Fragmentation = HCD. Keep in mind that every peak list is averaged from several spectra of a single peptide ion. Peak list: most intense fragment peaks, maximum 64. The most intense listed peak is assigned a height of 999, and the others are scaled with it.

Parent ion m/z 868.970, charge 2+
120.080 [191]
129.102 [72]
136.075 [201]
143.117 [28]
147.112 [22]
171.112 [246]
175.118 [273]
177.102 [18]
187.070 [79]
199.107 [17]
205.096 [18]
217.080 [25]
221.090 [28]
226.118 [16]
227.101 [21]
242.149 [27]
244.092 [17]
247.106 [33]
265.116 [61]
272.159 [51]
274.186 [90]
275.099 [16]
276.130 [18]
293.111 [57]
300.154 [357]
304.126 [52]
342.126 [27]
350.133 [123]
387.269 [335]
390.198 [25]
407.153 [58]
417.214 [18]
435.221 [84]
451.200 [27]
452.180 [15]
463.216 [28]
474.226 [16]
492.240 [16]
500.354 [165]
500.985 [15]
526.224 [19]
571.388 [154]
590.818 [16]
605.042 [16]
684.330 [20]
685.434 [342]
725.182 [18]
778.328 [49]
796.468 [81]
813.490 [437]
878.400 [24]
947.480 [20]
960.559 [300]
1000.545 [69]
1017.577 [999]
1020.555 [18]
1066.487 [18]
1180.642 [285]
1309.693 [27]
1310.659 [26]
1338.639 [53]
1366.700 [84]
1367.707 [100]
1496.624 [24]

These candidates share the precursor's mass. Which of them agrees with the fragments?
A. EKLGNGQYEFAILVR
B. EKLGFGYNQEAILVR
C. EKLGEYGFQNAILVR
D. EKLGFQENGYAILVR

EKLGEYGFQNAILVR (C). Matched b and y ions: 7 for A, 7 for B, 13 for C and 7 for D.

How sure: probable
Other contenders: KELGEYGFQNAILVR (unlikely)
Peak annotations under the best match:
y1	175.12
y2	274.19
y3	387.27
y4	500.35
y5	571.39
y6	685.43
y7	813.49
y8	960.56
y9	1017.58
y10	1180.64
y10²⁺	590.82
y11	1309.69
y12	1366.70
y7-NH3	796.47
y9-NH3	1000.55
internal-LG-CO	143.12
internal-LG	171.11
internal-GF-CO	177.10
internal-GE	187.07
internal-GF	205.10
internal-YG	221.09
internal-EY-CO	265.12
internal-EY-H2O	275.10
internal-FQ	276.13
internal-EY	293.11
internal-LGE	300.15
internal-GEY	350.13
internal-GEYG	407.15
internal-LGEY	463.22
imm(F)	120.08
imm(Y)	136.08
y12 iso1	1367.71